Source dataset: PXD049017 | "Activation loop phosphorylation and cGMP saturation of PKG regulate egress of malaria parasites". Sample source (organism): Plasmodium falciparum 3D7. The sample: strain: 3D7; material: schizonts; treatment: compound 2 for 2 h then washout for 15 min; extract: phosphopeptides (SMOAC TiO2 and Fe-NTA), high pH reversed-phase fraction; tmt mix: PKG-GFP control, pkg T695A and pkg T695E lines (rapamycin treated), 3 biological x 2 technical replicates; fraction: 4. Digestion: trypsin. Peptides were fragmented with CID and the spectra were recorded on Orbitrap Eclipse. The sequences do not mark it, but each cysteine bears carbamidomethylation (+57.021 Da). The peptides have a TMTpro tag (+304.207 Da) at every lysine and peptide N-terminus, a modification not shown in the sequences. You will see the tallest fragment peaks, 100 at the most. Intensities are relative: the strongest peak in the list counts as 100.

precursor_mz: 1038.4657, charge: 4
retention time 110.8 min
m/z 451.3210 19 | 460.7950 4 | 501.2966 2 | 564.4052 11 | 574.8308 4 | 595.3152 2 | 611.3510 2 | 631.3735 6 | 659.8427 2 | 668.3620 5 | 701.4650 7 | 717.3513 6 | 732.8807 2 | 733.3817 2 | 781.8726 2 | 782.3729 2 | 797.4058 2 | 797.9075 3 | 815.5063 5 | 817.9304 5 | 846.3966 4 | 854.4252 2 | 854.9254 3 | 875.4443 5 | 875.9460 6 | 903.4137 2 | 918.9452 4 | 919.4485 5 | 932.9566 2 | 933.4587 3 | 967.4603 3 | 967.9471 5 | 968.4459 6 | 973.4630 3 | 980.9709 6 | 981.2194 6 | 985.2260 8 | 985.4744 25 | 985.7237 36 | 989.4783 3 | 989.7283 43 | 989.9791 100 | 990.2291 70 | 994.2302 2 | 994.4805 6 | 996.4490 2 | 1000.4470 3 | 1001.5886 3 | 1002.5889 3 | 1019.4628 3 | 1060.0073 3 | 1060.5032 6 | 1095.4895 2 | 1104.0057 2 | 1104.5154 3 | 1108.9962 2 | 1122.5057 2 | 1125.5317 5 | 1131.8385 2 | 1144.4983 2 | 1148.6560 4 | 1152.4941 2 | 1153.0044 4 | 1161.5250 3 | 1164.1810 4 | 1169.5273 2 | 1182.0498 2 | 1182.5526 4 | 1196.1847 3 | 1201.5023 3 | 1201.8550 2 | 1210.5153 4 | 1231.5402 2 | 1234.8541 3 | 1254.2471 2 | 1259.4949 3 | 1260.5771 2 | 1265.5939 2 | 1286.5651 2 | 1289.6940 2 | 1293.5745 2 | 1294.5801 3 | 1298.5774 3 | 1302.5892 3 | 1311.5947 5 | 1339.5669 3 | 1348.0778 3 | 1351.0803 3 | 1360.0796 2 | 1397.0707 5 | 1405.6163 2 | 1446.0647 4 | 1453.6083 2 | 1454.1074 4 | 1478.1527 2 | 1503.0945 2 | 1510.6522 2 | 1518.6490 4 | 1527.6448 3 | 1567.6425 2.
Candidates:
#1 KNS(ph)GNEDEENEGQS(ph)DDEEDIFWNHLK (confidence 0.99)
PTMs: phosphorylation on S3 and phosphorylation on S14
Elemental formula: C151[13C]21H261N39[15N]6O69P2
Matched intensity: 27%
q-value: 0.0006
Source protein: RNA-binding protein, putative (PF3D7_1454000, Q8IKT8)
Protein positions: 65-90
Organism: Plasmodium falciparum
Precursor neutral mass: 4149.834 Da
Labelled peaks: y1 = 451.3210; y2 = 564.4052; y3 = 701.4650; y11++ 13C = 875.9460; y7++ = 631.3735; b7++ = 717.3513; y15-H3PO4++ 13C = 1060.5032; b7-H3PO4++ = 668.3620; y10++ = 817.9304; b11-H3PO4++ 13C = 919.4485; y4 = 815.5063; y11++ = 875.4443; b11-H3PO4++ = 918.9452; b15-H3PO4++ 13C = 1153.0044; y6++ = 574.8308; y6 = 1148.6560; b3-H3PO4++ = 460.7950; b9++ = 846.3966; b10-H3PO4++ 13C = 854.9254; b9-H3PO4++ 13C = 797.9075; y12++ 13C = 933.4587; y5 13C = 1002.5889; y15-H3PO4++ = 1060.0073; y5 = 1001.5886; y13-H3PO4++ = 967.4603; y19-NH3++ = 1351.0803; b15-H3PO4++ = 1152.4941; b10-H3PO4++ = 854.4252; b8-H3PO4++ 13C = 733.3817; b8++ 13C = 782.3729; y15++ = 1108.9962; b9-H3PO4++ = 797.4058; b8-H3PO4++ = 732.8807; b12++ = 996.4490; b6++ = 659.8427; b10++ = 903.4137; b8++ = 781.8726; y5++ = 501.2966; b5++ = 595.3152; y12++ = 932.9566